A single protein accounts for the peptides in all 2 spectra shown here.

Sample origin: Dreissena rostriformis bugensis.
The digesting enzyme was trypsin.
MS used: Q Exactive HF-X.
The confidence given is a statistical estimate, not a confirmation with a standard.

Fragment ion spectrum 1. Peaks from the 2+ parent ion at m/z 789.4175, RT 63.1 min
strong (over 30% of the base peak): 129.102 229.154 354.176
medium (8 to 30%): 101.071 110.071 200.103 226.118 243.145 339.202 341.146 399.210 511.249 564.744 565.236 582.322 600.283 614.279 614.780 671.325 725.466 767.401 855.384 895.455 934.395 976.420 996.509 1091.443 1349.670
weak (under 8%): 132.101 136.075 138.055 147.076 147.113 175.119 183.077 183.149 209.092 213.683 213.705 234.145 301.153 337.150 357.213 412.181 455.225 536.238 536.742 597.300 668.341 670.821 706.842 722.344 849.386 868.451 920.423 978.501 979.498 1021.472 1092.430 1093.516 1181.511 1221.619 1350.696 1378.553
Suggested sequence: GAKPQDAVQTPQQPI
Reliability: firm, 99%
Fragment assignments: y2 (229.154), internal-PQQ (354.176), b10 (996.509), y3-H2O (339.202), b8 (767.401), b13 (1349.670), y5 (582.322), internal-PQDAV (511.249), b9 (895.455), internal-PQD (341.146), a2 (101.071), b10-H2O isotope (979.498), b12 (1221.619), b10-H2O (978.501), b6 (597.300), b7 (668.341), internal-PQDA (412.181), internal-QTPQ (455.225), y1 (132.101), y3 (357.213)

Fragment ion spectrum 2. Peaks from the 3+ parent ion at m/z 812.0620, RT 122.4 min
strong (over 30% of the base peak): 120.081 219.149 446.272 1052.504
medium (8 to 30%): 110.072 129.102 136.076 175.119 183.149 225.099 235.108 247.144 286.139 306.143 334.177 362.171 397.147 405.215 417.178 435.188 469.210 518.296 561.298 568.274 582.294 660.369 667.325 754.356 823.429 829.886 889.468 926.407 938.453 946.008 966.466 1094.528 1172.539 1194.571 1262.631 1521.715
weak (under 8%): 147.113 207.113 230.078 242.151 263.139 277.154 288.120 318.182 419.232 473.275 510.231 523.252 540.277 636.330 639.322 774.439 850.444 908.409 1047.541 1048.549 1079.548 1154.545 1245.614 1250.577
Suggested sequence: FVDGLMIHSGN[Deamidated]PINDYVDTAVR
Reliability: good, 95%
Fragment assignments: immonium F (120.081), a2 (219.149), y9 (1052.504), y4 (446.272), y7 (823.429), y5 (561.298), y11 (1262.631), y6 (660.369), b2 (247.144), immonium Y (136.076), y1 (175.119), internal-DGL (286.139), y8 (938.453), a3 (334.177), internal-HSGN[Deamidated] (397.147), immonium H (110.072), b11 (1172.539), y14 (1521.715), y15++ (829.886), b3 (362.171), internal-DGLM (417.178), y20++ (1094.528), internal-HS (225.099), y11-NH3 (1245.614), internal-ND (230.078), internal-DTA (288.120), internal-YV (263.139)

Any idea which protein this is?
40S ribosomal protein S3 (DPMN_117223, A0A9D4KPG3, Dreissena polymorpha).

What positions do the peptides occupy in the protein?
FVDGLMIHSGNPINDYVDTAVR (152-173), GAKPQDAVQTPQQPI (228-242).

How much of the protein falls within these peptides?
37 of 243 residues; coverage 15%.